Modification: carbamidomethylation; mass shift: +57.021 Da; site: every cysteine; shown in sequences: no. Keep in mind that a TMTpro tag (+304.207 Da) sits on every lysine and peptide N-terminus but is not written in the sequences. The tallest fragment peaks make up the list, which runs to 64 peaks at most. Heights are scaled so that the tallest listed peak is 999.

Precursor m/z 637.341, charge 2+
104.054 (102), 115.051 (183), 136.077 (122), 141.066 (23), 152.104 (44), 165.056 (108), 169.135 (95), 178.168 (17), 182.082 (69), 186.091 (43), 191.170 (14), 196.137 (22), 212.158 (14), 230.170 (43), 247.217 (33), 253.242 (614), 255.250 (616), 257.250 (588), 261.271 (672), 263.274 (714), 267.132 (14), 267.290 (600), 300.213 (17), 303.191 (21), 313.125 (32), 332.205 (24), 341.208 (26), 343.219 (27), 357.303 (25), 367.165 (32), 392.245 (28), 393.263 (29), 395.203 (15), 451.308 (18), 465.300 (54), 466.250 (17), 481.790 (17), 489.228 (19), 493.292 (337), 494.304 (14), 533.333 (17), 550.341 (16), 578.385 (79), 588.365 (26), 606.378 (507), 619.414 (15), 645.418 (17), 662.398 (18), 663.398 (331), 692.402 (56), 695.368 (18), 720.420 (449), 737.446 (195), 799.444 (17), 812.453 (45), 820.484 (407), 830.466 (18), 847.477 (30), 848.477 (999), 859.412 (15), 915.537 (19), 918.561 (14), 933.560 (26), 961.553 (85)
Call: STIGGQIMY [99%]
PTMs: only the fixed ones
Explained intensity: 41%
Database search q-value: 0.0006
Observed mass: 1272.667 Da
Specificity: one end was not made by the enzyme
Marked peaks:
ion	m/z
immonium M	104.054
immonium Y	136.077
y1	182.082
y2	313.125
b1	392.245
a2	465.300
b2	493.292
a3	578.385
b3-H2O	588.365
b3	606.378
b4	663.398
b5	720.420
a6	820.484
b6-H2O	830.466
b6	848.477
a7	933.560
b7	961.553

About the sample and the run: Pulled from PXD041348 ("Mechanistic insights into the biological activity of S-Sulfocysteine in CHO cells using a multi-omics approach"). Species of origin: Cricetulus griseus. enzyme=trypsin. The measurements were made on timsTOF Pro.